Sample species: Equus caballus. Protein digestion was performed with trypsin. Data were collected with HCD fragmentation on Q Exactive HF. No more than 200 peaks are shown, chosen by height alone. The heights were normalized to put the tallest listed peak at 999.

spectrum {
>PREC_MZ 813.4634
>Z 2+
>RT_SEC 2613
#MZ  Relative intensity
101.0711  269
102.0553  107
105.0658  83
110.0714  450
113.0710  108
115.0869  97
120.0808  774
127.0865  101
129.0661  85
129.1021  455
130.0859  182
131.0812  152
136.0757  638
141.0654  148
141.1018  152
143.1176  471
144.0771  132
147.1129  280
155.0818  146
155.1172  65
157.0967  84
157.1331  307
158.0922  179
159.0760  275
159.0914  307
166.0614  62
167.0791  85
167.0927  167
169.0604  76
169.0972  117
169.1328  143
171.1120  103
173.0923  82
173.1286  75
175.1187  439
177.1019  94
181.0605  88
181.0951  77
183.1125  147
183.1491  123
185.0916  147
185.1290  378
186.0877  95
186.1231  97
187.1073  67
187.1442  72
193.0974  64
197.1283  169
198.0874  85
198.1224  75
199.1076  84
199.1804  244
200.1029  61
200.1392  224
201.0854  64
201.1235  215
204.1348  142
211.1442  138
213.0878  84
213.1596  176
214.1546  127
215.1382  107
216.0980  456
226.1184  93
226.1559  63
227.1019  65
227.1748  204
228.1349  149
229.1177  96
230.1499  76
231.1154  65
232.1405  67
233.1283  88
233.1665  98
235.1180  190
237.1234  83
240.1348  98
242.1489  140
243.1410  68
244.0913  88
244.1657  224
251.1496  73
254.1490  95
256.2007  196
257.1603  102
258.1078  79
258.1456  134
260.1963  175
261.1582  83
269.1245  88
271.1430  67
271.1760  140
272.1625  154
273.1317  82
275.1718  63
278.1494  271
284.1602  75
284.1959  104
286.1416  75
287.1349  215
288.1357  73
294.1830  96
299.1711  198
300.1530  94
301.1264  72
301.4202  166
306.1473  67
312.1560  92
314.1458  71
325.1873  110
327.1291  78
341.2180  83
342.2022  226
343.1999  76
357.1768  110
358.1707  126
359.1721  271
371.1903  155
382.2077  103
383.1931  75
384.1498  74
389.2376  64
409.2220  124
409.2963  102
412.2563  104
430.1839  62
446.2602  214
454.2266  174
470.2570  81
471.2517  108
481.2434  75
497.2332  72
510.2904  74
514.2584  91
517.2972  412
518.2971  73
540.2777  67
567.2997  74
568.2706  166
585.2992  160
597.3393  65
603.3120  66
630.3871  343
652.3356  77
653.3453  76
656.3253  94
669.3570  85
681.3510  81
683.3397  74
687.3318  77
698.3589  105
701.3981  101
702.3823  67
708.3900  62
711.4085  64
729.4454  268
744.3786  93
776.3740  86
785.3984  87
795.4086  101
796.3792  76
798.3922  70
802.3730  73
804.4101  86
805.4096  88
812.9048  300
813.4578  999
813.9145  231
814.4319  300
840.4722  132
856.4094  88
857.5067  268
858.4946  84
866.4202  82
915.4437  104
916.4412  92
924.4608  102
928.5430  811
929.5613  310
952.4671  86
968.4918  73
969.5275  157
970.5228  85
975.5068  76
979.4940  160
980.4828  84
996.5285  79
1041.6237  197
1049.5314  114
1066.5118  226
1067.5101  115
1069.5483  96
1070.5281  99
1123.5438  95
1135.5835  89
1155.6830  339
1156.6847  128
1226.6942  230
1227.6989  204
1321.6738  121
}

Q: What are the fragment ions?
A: 101.0711 [Q immonium], 129.1021 [y1-H2O+], 130.0859 [y1-NH3+], 147.1129 [y1+], 157.1331 [a2+], 185.1290 [b2+], 244.1657 [a3+], 254.1490 [b3-H2O+], 260.1963 [y2+], 269.1245 [int(ASQ-H2O)], 272.1625 [b3+], 284.1959 [int(VLA)], 287.1349 [int(ASQ)], 288.1357 [int(ASQ) M+1], 299.1711 [int(ANI)], 314.1458 [int(QAN)], 341.2180 [int(QVL)], 358.1707 [int(ASQA)], 371.1903 [int(LAE[Carbamidomethyl])], 382.2077 [b4-H2O+], 383.1931 [b4-NH3+], 412.2563 [int(IAQV)], 446.2602 [y3+], 454.2266 [b5-NH3+], 470.2570 [int(VLAE[Carbamidomethyl])], 471.2517 [b5+], 517.2972 [y4+], 518.2971 [y4+ M+1], 568.2706 [b6-NH3+], 585.2992 [b6+], 630.3871 [y5+], 681.3510 [b7-NH3+], 729.4454 [y6+], 813.4578 [prec++], 840.4722 [y7-NH3+], 857.5067 [y7+], 928.5430 [y8+], 996.5285 [b10+], 1041.6237 [y9+], 1155.6830 [y10+], 1156.6847 [y10+ M+1], 1226.6942 [y11+], 1227.6989 [y11+ M+1]

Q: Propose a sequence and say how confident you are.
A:
1. LASQANIAQVLAE[Carbamidomethyl]LK 90%

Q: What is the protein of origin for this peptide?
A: AP complex subunit beta (AP2B1, F6YFQ3), residues 345 to 359; the same sequence is also encoded elsewhere (other genes: 1).

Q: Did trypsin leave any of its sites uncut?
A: Count: 0.